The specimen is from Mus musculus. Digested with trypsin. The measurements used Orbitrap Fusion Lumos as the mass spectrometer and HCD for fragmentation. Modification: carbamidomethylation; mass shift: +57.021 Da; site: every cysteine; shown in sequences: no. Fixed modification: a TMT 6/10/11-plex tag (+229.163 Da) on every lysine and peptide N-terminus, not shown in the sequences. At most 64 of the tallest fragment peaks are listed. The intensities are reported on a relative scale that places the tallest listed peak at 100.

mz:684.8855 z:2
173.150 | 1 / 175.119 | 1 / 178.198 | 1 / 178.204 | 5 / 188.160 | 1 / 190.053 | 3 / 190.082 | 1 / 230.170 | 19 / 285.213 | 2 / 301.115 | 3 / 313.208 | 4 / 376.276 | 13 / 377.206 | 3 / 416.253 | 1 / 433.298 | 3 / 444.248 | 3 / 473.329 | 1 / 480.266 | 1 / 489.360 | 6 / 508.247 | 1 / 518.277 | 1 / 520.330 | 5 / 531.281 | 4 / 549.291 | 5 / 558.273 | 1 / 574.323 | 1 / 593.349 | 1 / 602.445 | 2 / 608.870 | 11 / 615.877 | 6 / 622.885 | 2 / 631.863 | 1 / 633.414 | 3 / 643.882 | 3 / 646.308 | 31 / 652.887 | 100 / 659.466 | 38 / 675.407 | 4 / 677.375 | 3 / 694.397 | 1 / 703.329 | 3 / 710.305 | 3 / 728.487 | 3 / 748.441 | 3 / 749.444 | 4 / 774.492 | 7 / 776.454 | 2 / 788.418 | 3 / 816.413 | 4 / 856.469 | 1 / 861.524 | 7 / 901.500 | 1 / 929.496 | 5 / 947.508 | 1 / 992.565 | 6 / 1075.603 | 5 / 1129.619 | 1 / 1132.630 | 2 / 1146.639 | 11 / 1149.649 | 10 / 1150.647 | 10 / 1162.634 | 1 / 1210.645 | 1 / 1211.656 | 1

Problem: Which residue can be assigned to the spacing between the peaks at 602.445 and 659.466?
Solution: The residue mass of glycine (G) is 57.021, which matches the gap of 57.021.

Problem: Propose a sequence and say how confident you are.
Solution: M(ox)MSN(deam)GILK
Match confidence: 0.99
Also possible: none found

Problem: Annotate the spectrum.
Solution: [(652.89, "parent-CH4SO^2"), (659.47, "y4"), (646.31, "b4-CH4SO"), (230.17, "whole tag"), (376.28, "y1"), (861.52, "y6"), (774.49, "y5"), (992.57, "y7"), (489.36, "y2"), (929.50, "b7-CH4SO"), (816.41, "b6-CH4SO"), (531.28, "b3-CH4SO"), (444.25, "b2-CH4SO"), (703.33, "b5-CH4SO"), (710.31, "b4"), (377.21, "b1"), (602.45, "y3"), (508.25, "b2")]

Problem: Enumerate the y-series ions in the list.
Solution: y1, y2, y3, y4, y5, y6 and y7.